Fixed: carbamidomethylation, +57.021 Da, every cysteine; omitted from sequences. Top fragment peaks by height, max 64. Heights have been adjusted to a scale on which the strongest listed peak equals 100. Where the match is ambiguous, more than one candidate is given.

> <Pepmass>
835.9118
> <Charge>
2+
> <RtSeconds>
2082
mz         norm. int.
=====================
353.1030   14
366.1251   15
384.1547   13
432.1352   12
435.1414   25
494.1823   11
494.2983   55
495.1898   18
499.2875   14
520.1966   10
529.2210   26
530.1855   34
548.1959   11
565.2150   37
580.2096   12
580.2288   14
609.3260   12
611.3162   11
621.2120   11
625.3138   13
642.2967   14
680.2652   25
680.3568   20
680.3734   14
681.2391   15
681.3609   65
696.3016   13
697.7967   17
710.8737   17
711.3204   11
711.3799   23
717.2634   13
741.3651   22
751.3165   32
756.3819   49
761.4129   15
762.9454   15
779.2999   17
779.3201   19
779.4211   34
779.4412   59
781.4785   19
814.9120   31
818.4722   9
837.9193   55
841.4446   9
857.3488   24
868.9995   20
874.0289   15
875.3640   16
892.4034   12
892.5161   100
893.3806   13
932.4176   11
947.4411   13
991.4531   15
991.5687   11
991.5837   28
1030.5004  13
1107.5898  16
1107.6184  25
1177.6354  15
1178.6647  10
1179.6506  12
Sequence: SYDQADVLVADPHLK, probability 99%
Theoretical neutral mass: 1669.8312 Da; Error: -13.2 ppm; Cleavages seen: 10 of 14; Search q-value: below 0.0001; Observed mass: 1669.809 Da; Specificity: one end was not made by the enzyme; Stretches of unproven order: S1-Y2, P12-K15
Fragment matches: 892.5161 = y(8), 779.4412 = y(7), 494.2983 = y(4), 565.2150 = b(5), 751.3165 = a(7), 991.5837 = y(9), 680.2652 = b(6), 711.3799 = y(13)++ isotope, 779.3201 = b(7), 710.8737 = y(13)++, 697.7967 = b(13)-NH3++, 875.3640 = b(8)-NH3, 761.4129 = y(7)-H2O, 1177.6354 = y(11), 366.1251 = b(3), 991.4531 = b(9), 680.3734 = y(6), 609.3260 = y(5), 892.4034 = b(8), 494.1823 = b(4), 548.1959 = b(5)-NH3

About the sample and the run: Sample details: organism: Macaca fascicularis; material: sperm. Cleavage enzyme: trypsin. Tandem mass spectra were obtained on timsTOF Pro.